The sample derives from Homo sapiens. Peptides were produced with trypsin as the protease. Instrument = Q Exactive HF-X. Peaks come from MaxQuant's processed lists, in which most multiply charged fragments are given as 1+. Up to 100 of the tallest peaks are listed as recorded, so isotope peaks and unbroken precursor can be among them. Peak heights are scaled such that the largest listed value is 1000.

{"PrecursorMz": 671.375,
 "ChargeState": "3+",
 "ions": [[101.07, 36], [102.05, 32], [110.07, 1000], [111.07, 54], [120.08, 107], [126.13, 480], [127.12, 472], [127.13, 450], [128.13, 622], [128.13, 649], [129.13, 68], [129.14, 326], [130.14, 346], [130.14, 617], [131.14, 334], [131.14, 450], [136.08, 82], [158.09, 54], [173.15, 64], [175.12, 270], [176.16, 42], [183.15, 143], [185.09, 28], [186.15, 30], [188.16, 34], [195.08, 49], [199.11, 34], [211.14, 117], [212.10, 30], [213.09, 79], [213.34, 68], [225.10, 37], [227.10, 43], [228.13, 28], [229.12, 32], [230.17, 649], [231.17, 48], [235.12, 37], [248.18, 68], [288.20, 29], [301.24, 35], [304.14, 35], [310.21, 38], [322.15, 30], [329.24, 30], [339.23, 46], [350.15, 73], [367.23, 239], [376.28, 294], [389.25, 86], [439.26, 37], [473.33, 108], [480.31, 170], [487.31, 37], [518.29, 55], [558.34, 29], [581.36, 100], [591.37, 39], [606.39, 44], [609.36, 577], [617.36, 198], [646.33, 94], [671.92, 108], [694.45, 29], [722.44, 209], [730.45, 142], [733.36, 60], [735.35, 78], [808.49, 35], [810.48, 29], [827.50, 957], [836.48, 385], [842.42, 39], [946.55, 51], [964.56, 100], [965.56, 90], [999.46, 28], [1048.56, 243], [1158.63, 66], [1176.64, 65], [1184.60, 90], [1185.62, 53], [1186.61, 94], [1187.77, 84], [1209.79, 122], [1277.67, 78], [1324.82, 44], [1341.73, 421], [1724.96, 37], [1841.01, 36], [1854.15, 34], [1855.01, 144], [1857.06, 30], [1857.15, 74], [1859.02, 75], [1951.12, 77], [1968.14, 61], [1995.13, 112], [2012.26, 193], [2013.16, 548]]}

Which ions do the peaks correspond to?
175.12 y1 +R; 288.20 y2 +L; 389.25 y3 +T; 518.29 y4 +E; 617.36 y5 +V; 730.45 y6 +I; 827.50 y7 +P; 964.56 y8 +H; 1176.64 y10 +PD; 367.23 b1 +(tmt)-H; 480.31 b2 +L; 609.36 b3 +E; 722.44 b4 +I; 836.48 b5 +N; 1048.56 b7 +PD; 1185.62 b8 +H; 158.09 y1-NH3; 810.48 y7-NH3; 946.55 y8-H2O; 1158.63 y10-H2O; 339.23 a1; 581.36 a3; 694.45 a4; 808.49 a5; 183.15 internal-PI-CO; 185.09 internal-PD-CO; 211.14 internal-PI; 212.10 internal-NP; 213.09 internal-PD; 228.13 internal-IN; 229.12 internal-VE; 235.12 internal-HP; 310.21 internal-PIV; 350.15 internal-PDH; 439.26 internal-PIVE; 102.05 imm(E); 110.07 imm(H); 230.17 intact tag; 126.13 tag reporter; 127.12 tag reporter; 127.13 tag reporter; 128.13 tag reporter; 128.13 tag reporter; 129.13 tag reporter; 129.14 tag reporter; 130.14 tag reporter; 130.14 tag reporter; 131.14 tag reporter; 131.14 tag reporter; 111.07 imm(H) iso1; 231.17 intact tag iso1; 965.56 y8 iso1

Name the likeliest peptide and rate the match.
(tmt)-HLEINPDHPIVETLR
Chance of being right: 99%

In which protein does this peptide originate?
Heat shock protein HSP 90-beta (HSP90AB1, P08238), residues 625 to 639.

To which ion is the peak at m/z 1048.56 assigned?
m/z 1048.56 is b7: the first 7 residues (HLEINPD), charge 1+.

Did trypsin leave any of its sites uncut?
No, none.